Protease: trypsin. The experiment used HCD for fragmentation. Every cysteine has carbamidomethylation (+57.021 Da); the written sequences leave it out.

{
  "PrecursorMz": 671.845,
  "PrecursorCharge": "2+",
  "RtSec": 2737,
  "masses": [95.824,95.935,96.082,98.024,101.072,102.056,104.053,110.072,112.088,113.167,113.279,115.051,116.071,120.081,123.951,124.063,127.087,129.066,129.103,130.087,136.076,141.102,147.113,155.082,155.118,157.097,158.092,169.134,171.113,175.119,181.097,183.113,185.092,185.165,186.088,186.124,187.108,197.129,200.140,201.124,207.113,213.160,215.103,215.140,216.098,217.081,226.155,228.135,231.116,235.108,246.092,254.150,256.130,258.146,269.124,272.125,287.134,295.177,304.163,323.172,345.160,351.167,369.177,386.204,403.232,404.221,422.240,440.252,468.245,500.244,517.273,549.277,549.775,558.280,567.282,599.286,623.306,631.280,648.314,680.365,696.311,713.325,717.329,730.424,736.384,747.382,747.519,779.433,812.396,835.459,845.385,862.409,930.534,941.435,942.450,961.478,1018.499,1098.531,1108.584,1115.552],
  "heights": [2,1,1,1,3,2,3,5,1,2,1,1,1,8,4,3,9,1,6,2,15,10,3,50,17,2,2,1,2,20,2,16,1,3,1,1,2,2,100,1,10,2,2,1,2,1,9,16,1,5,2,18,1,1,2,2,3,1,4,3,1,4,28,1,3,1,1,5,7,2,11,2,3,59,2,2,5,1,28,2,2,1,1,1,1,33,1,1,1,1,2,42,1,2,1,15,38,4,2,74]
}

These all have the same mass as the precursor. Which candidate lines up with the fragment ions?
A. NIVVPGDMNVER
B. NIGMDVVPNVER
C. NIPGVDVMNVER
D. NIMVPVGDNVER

C, peptide NIPGVDVMNVER.

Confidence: secure
Explained peaks: y1 = 175.12, y2 = 304.16, y3 = 403.23, y4 = 517.27, y5 = 648.31, y6 = 747.38, y7 = 862.41, y8 = 961.48, y9 = 1018.50, y10 = 1115.55, y10(2+) = 558.28, b2 = 228.14, y1-17 = 158.09, y2-17 = 287.13, y3-17 = 386.20, y4-17 = 500.24, y7-17 = 845.39, y10-17 = 1098.53, y10-18(2+) = 549.28, a2 = 200.14, int. PG-28 = 127.09, int. GV-28 = 129.10, int. PG = 155.08, int. GV = 157.10, int. VD-28 = 187.11, int. VD = 215.10, int. VM = 231.12, int. MN = 246.09, int. PGV = 254.15, int. GVD = 272.13, int. VMN = 345.16, int. PGVD = 369.18, int. PGVDV = 468.25, int. PGVDVM = 599.29, imm. E = 102.06, imm. M = 104.05, imm. R-17 = 112.09